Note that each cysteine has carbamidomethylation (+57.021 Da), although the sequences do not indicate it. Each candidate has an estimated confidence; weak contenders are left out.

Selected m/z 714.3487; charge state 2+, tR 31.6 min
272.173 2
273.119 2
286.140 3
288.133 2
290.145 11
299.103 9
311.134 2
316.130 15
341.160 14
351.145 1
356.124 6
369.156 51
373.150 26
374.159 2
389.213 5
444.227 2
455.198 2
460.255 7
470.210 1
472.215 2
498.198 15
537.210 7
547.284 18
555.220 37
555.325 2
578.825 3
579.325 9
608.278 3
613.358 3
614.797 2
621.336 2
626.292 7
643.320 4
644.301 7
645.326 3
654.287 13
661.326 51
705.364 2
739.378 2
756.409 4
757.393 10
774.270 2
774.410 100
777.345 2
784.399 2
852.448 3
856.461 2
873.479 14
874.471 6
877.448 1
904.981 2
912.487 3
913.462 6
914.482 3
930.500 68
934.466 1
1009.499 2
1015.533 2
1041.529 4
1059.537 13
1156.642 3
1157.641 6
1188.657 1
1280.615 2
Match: (pyro)-QAWEGVLNSAVDR
Conf.: confident
Other contenders: none in contention
Formula: C62H94N18O21
Share of listed intensity explained: 81%
Backbone bonds with an ion: 9 of 12
Residues whose order the peaks leave open: Q1-W3, D12-R13
Ions assigned: 273.119 is y2-NH3, 286.140 is EGV internal, 288.133 is WE-CO internal, 290.145 is y2, 316.130 is WE internal, 341.160 is a3, 351.145 is b3-H2O, 369.156 is b3, 373.150 is WEG internal, 389.213 is y3, 460.255 is y4, 472.215 is WEGV internal, 498.198 is b4, 537.210 is b5-H2O, 547.284 is y5, 555.220 is b5, 614.797 is y11-NH3++, 626.292 is a6, 643.320 is y6-H2O, 644.301 is y6-NH3, 654.287 is b6, 661.326 is y6, 774.410 is y7, 873.479 is y8, 912.487 is y9-H2O, 930.500 is y9, 1041.529 is y10-H2O, 1059.537 is y10

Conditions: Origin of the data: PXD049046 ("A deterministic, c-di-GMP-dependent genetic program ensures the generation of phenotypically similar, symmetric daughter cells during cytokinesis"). Species: Myxococcus xanthus. Conditions of this sample: material: cells; treatment: biotin 100 µM and cephalexin 35 µg/ml; time: 4 h; medium: 1% CTT liquid medium; extract: streptavidin enrichment of biotinylated proteins, on-bead tryptic digest. Proteins were cut into peptides with trypsin. For these measurements the instrument was Orbitrap Exploris 480 and fragmentation was done by HCD.